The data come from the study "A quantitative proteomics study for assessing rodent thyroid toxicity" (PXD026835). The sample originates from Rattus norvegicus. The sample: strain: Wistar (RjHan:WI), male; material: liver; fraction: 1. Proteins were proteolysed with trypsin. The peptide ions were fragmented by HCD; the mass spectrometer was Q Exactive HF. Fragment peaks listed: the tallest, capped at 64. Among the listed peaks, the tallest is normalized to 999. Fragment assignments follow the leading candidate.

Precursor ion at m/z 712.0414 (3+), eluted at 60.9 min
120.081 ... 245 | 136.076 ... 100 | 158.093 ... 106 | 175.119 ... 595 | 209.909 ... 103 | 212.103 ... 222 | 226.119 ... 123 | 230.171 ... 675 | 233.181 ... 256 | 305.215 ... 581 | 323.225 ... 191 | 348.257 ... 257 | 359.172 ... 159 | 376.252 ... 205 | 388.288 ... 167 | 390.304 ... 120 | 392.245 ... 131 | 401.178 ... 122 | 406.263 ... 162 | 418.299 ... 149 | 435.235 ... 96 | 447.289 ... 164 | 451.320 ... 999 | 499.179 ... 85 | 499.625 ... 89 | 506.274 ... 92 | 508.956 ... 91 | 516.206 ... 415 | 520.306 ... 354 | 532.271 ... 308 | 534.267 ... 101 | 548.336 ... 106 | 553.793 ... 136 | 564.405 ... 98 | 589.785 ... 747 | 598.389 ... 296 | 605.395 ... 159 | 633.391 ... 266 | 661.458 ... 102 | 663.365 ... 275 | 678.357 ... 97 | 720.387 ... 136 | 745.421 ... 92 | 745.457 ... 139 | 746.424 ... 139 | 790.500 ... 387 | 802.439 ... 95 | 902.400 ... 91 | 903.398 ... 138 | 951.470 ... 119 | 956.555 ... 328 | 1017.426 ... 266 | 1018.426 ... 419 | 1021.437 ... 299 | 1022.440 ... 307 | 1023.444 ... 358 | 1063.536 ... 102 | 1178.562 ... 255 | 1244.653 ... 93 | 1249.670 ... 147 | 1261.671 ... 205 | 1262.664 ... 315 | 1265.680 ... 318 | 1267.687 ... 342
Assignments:
m/z 120.081: immonium F
m/z 305.215: tag ion
m/z 348.257: a1
m/z 359.172: int. PNF
m/z 376.252: b1
m/z 401.178: int. DRE
m/z 447.289: b2
m/z 451.320: y1
m/z 516.206: int. DRED
m/z 532.271: b7²⁺
m/z 548.336: b3
m/z 589.785: b8²⁺
m/z 598.389: y2
m/z 663.365: b4
m/z 745.457: y3
m/z 802.439: b5-NH3
m/z 956.555: y5
m/z 1063.536: b7
m/z 1178.562: b8
Top hit: [+304.2071]-AATDREDDPNFFK[+304.2071] (99%)
Modifications: a TMTpro tag on the N-terminus and a TMTpro tag on K13 | Monoisotopic mass: 2133.0988 Da | Error: +1.7 ppm | Matched intensity: 39% | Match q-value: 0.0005 | Order taken from the database: R5-D7, P9-N10